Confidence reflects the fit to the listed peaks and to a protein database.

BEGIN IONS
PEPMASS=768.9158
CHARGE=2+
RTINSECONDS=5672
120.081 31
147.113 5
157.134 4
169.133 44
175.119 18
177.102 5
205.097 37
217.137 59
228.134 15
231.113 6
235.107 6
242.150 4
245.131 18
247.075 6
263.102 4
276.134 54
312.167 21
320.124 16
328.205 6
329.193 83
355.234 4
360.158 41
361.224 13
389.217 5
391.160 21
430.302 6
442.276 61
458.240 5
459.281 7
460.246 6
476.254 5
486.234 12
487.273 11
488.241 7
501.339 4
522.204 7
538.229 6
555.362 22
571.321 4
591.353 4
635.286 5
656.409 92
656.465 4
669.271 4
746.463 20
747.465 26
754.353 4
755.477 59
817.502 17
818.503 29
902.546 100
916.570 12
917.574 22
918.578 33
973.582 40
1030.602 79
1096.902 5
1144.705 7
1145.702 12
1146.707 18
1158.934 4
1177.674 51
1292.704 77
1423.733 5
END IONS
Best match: IMDFGAFVTILPGR (confident, 99%)
Modified residues: none; Bond coverage: 12 of 13; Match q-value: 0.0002; Organism: Candidatus Thiodictyon; Observed mass: 1535.817 Da
Peak labels: 120.081 [imm. F]; 175.119 [y1]; 177.102 [int(FG-CO)]; 205.097 [int(FG)]; 217.137 [a2]; 235.107 [int(DF-CO)]; 245.131 [b2]; 247.075 [int(MD)]; 263.102 [int(DF)]; 276.134 [int(FGA)]; 312.167 [y3-NH3]; 320.124 [int(DFG)]; 329.193 [y3]; 360.158 [b3]; 391.160 [int(DFGA)]; 442.276 [y4]; 555.362 [y5]; 635.286 [b6]; 656.409 [y6]; 755.477 [y7]; 902.546 [y8]; 973.582 [y9]; 1030.602 [y10]; 1177.674 [y11]; 1292.704 [y12]; 1423.733 [y13]

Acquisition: Species sampled: Candidatus Thiodictyon syntrophicum str. Cad16. Proteins were subjected to digestion with trypsin. Run on Q Exactive, fragmented with HCD.